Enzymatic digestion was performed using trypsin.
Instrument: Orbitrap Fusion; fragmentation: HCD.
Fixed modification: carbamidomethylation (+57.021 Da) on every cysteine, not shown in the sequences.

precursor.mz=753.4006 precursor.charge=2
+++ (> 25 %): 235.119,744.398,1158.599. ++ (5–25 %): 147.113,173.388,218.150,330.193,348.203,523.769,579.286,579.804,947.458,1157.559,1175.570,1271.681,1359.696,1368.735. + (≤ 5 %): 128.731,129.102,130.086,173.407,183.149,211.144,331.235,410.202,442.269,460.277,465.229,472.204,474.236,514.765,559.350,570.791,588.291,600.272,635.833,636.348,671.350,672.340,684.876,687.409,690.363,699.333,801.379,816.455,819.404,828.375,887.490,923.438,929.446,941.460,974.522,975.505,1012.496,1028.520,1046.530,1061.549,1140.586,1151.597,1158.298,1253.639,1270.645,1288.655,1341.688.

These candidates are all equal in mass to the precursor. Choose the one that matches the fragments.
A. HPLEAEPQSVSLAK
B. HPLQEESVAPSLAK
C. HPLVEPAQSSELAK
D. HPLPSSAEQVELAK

D, namely HPLPSSAEQVELAK. The b and y ions that match come to 15 for A, 15 for B, 19 for C and 29 for D.

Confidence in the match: confident
Peak identities: y1-H2O (129.10), y1-NH3 (130.09), y1 (147.11), PL-CO internal (183.15), PL internal (211.14), y2 (218.15), b2 (235.12), b3-H2O (330.19), y3 (331.24), b3 (348.20), b8(2+) (410.20), y4-H2O (442.27), y4 (460.28), b9-H2O(2+) (465.23), PSSAE internal (472.20), b9(2+) (474.24), b10-H2O(2+) (514.77), b10(2+) (523.77), y5 (559.35), y11-H2O(2+) (570.79), b11-H2O(2+) (579.29), y11(2+) (579.80), b11(2+) (588.29), b12-H2O(2+) (635.83), y12(2+) (636.35), b13-H2O(2+) (671.35), b7-H2O (672.34), y13(2+) (684.88), y6 (687.41), b7 (690.36), precursor-H2O(2+) (744.40), b8-H2O (801.38), y7 (816.46), b8 (819.40), y8 (887.49), b9-H2O (929.45), b9 (947.46), y9 (974.52), b10-H2O (1028.52), b10 (1046.53), y10 (1061.55), y11-H2O (1140.59), b11-H2O (1157.56), y11 (1158.60), b11 (1175.57), b12-H2O (1270.65), y12 (1271.68), b12 (1288.66), b13-H2O (1341.69), b13 (1359.70), y13 (1368.74)